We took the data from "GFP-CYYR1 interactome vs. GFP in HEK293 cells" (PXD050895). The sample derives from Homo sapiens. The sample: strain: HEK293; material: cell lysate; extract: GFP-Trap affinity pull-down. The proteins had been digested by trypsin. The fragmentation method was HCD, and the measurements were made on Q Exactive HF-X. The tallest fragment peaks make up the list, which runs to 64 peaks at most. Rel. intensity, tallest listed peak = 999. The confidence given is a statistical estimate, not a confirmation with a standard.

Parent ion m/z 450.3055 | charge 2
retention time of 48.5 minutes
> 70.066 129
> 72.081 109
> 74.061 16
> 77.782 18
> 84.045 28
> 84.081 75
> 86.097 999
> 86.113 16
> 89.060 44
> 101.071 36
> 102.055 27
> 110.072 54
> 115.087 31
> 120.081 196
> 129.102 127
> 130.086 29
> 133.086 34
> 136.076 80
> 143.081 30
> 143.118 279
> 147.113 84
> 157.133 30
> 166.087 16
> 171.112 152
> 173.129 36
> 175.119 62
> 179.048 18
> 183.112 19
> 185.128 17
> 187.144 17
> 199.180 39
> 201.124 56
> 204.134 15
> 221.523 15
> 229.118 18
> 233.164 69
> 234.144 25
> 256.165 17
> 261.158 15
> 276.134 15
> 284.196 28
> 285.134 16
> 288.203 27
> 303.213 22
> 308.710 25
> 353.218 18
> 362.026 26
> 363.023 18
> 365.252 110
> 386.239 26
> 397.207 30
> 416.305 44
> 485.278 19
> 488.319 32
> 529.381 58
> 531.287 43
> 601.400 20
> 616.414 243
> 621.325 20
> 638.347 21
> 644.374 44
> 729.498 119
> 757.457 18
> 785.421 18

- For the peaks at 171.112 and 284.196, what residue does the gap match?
  Measured gap 113.084 versus residue mass 113.084: a match to leucine or isoleucine (L/I).

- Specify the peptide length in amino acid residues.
  Its length is 8 residues.

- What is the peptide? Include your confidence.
  GLLSILRK [very high, 99%]

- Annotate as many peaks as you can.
  y1 +K (147.11) | y2 +R (303.21) | y4 +IL (529.38) | y5 +S (616.41) | y5^2 (308.71) | y6 +L (729.50) | y6^2 (365.25) | b2 +GL (171.11) | b3 +L (284.20) | y1-H2O (129.10) | y1-NH3 (130.09) | b4-H2O (353.22) | a2 (143.12) | LS-CO internal (173.13) | LS-H2O internal (183.11) | LS internal (201.12) | imm(K-NH3) (84.08) | imm(L/I) (86.10)
Probable co-eluting peptide: AALLDQIR (2+, m/z 450.27): b2 (143.08) | y1 (175.12) | b3 (256.17) | y2 (288.20) | y4 (531.29) | y5 (644.37) | y6 (757.46)